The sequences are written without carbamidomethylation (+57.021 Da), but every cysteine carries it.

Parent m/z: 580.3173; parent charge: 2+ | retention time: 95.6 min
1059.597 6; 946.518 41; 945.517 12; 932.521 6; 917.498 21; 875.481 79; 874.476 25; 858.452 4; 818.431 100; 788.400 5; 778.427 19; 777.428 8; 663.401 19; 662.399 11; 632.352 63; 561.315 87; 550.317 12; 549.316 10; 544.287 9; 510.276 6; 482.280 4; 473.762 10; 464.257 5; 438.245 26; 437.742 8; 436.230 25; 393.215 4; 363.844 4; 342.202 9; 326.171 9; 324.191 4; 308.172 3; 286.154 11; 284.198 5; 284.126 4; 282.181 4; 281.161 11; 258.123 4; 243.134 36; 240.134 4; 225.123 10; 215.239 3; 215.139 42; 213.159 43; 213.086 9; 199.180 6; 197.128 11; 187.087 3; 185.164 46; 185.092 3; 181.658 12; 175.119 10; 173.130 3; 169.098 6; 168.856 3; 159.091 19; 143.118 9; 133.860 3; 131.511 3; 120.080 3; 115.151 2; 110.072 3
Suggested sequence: ELVWAPAAFR, 0.99
Modified residues: none
Chemical formula: C56H82N14O13
Theoretical neutral mass: 1158.6186 Da
Error: +1.3 ppm
Matched intensity: 47%
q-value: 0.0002
Organism: Mycobacterium tuberculosis
Ion assignments:
120.080: imm(F)
159.091: imm(W)
169.098: int AP
175.119: y1
215.139: a2
225.123: b2-H2O
240.134: int APA
243.134: b2
258.123: int WA
281.161: y5++
286.154: int VW
324.191: b3-H2O
342.202: b3
464.257: y4
510.276: b4-H2O
544.287: y5-NH3
561.315: y5
632.352: y6
818.431: y7
917.498: y8
Further peaks fit a co-eluting peptide: VLAPDLIGFGR, charge 2, m/z 579.34; its peaks: b2 213.159, b3 284.198, y4 436.230, y5 549.316, y6 662.399, y7 777.428, y8 874.476, y9 945.517

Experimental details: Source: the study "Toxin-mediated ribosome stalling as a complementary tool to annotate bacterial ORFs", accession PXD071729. The sample is from Mycobacterium tuberculosis H37Rv. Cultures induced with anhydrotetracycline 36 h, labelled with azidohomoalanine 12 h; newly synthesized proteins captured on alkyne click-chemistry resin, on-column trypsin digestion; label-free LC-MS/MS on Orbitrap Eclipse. The digest was prepared with trypsin. Instrument of acquisition: Orbitrap Eclipse.